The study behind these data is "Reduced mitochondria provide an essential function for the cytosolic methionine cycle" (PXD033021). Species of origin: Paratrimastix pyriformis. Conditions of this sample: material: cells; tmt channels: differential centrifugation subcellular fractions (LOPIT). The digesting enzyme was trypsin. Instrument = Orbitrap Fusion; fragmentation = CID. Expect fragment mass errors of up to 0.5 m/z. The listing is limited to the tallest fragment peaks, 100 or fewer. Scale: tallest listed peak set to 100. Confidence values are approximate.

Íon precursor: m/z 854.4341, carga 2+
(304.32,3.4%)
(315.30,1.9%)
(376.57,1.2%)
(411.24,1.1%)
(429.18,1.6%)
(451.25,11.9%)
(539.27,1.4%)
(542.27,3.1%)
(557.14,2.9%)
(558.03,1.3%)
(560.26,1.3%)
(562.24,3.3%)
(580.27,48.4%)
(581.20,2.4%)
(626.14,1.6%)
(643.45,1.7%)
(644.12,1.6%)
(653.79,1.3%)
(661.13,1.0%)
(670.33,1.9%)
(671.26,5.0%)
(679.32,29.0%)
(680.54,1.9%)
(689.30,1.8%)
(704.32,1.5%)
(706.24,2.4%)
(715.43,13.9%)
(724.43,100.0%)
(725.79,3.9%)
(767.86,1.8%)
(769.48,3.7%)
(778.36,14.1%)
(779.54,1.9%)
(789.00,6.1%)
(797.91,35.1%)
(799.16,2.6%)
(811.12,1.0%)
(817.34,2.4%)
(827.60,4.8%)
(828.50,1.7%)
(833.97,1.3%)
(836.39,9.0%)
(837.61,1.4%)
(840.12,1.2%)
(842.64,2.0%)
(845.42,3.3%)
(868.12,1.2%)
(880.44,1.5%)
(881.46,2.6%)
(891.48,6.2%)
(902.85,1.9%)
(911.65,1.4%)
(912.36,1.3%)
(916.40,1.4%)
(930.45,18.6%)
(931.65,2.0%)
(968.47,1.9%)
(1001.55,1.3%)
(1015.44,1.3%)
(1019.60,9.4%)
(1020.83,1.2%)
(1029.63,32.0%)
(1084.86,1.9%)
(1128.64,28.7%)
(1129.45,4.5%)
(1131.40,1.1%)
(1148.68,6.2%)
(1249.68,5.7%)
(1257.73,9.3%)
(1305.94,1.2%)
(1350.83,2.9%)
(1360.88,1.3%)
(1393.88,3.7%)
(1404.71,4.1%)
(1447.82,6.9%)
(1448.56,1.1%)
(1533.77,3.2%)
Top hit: [+42.0106]-AFPTTEQLVVEFER
Chance of being right: 99%
PTMs: acetylation on the N-terminus
Calculated mass: 1706.8516 Da
Backbone bonds with an ion: 13 of 13
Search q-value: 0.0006
From protein: START domain-containing protein (PAPYR_6542, A0ABQ8UKN4)
Position in protein: 2-15
Taxon: Paratrimastix pyriformis
Observed mass: 1706.854 Da
Labelled peaks: 304.32 y_2, 451.25 y_3, 542.27 b_5-H2O, 562.24 y_4-H2O, 580.27 y_4, 581.20 y_4 M+1, 671.26 b_6-H2O, 679.32 y_5, 715.43 y_12-H2O²⁺, 724.43 y_12²⁺, 778.36 y_6, 779.54 y_6 M+1, 789.00 y_13-H2O²⁺, 797.91 y_13²⁺, 817.34 b_7, 845.42 prec-H2O²⁺, 891.48 y_7, 930.45 b_8, 931.65 b_8 M+1, 1019.60 y_8, 1029.63 b_9, 1128.64 b_10, 1129.45 b_10 M+1, 1148.68 y_9, 1249.68 y_10, 1257.73 b_11, 1350.83 y_11, 1404.71 b_12, 1447.82 y_12, 1533.77 b_13